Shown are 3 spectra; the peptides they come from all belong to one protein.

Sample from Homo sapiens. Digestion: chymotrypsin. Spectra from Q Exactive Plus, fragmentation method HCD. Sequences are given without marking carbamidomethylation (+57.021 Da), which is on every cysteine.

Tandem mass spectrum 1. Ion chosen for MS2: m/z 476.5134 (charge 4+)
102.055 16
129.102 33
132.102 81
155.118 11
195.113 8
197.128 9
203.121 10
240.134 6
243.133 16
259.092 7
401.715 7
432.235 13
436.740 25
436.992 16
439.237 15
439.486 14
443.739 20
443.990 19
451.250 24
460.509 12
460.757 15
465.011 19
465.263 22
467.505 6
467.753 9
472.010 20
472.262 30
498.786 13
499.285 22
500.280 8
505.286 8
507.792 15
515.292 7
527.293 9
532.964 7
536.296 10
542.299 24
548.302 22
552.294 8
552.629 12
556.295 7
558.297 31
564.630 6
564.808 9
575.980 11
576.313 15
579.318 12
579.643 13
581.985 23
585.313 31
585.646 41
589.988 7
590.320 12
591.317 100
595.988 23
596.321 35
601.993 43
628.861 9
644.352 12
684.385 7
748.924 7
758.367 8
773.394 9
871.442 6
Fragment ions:
m/z 132.10: y1
m/z 601.99: y14+++
m/z 644.35: b5
m/z 773.39: b6
m/z 451.25: b7++
m/z 507.79: b8++
m/z 564.81: b9++
m/z 628.86: b10++
m/z 505.29: b12+++
m/z 548.30: b13+++
m/z 591.32: b14+++
m/z 243.13: y2-H2O
m/z 498.79: b8-H2O++
m/z 556.30: b9-NH3++
m/z 203.12: a2
m/z 472.01: precursor-H2O++++
m/z 472.26: precursor-NH3++++
m/z 259.09: internal-EE
m/z 500.28: internal-NKKE
m/z 102.06: Imm-E
Ranking:
1) VMRKEEKLNKKEEEL [confident]

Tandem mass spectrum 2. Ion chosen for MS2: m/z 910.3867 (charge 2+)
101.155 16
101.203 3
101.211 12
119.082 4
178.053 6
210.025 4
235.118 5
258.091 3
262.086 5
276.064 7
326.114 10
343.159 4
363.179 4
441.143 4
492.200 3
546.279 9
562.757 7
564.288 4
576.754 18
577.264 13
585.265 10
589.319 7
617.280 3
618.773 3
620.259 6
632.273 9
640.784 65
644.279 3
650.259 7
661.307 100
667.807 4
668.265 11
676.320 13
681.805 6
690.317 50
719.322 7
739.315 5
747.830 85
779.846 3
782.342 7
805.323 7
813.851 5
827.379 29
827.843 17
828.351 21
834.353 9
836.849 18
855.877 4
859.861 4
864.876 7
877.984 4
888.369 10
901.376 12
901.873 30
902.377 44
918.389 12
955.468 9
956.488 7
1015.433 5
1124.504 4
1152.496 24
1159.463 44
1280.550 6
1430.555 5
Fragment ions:
m/z 326.11: y2
m/z 441.14: y3
m/z 668.27: y5
m/z 805.32: y6
m/z 902.38: y7
m/z 1159.46: y9
m/z 779.85: y12++
m/z 859.86: y13++
m/z 262.09: b2
m/z 546.28: b4
m/z 661.31: b5
m/z 918.39: b7
m/z 1015.43: b8
m/z 1152.50: b9
m/z 576.75: b9++
m/z 1280.55: b10
m/z 640.78: b10++
m/z 690.32: b11++
m/z 747.83: b12++
m/z 827.84: b13++
m/z 650.26: y5-H2O
m/z 644.28: b5-NH3
m/z 632.27: b10-NH3++
m/z 681.81: b11-NH3++
m/z 739.32: b12-NH3++
m/z 1124.50: a9
m/z 901.38: precursor-H2O++
m/z 901.87: precursor-NH3++
m/z 235.12: internal-PH
m/z 258.09: internal-PC
m/z 276.06: internal-DC
m/z 343.16: internal-QVD
m/z 363.18: internal-PHQ
m/z 492.20: internal-PCPH
m/z 620.26: internal-PCPHQ
m/z 719.32: internal-PCPHQV
m/z 828.35: b13++ M+1
Ranking:
1) TCKRDPCPHQVDCF [confident]

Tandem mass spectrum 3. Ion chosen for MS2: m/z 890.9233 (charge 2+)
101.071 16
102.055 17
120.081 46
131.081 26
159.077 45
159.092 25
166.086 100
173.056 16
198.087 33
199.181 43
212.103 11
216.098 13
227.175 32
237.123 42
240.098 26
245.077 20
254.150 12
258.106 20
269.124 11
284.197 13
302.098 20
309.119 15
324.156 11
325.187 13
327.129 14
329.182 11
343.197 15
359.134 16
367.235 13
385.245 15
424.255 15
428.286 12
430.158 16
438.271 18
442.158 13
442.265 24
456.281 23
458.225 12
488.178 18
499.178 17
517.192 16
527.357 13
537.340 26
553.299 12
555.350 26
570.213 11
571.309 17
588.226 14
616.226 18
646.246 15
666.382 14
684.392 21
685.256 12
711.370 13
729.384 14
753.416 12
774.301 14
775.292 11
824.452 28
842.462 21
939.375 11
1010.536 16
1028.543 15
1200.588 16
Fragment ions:
m/z 166.09: y1
m/z 237.12: y2
m/z 324.16: y3
m/z 227.18: b2
m/z 284.20: b3
m/z 385.25: b4
m/z 456.28: b5
m/z 555.35: b6
m/z 684.39: b7
m/z 842.46: b9
m/z 1028.54: b10
m/z 1200.59: b12
m/z 367.24: b4-H2O
m/z 438.27: b5-H2O
m/z 537.34: b6-H2O
m/z 666.38: b7-H2O
m/z 753.42: b8-H2O
m/z 824.45: b9-H2O
m/z 1010.54: b10-H2O
m/z 199.18: a2
m/z 428.29: a5
m/z 527.36: a6
m/z 131.08: internal-GT-CO
m/z 159.08: internal-GT
m/z 173.06: internal-GD
m/z 198.09: internal-QS-H2O
m/z 216.10: internal-QS
m/z 240.10: internal-EQ-H2O
m/z 245.08: internal-DE
m/z 258.11: internal-EQ
m/z 302.10: internal-GDE
m/z 329.18: internal-GTAV
m/z 343.20: internal-LGTA
m/z 359.13: internal-WGD
m/z 430.16: internal-GDEQ
m/z 488.18: internal-WGDE
m/z 101.07: Imm-Q
m/z 102.06: Imm-E
m/z 120.08: Imm-F
m/z 159.09: Imm-W
Ranking:
1) LLGTAVESAWGDEQSAF [confident]

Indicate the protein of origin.
Gap junction alpha-1 protein (GJA1, P17302).

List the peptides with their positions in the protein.
LLGTAVESAWGDEQSAF (36-52), VMRKEEKLNKKEEEL (99-113), TCKRDPCPHQVDCF (186-199).

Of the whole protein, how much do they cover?
46 of 382 amino acid residues (12%).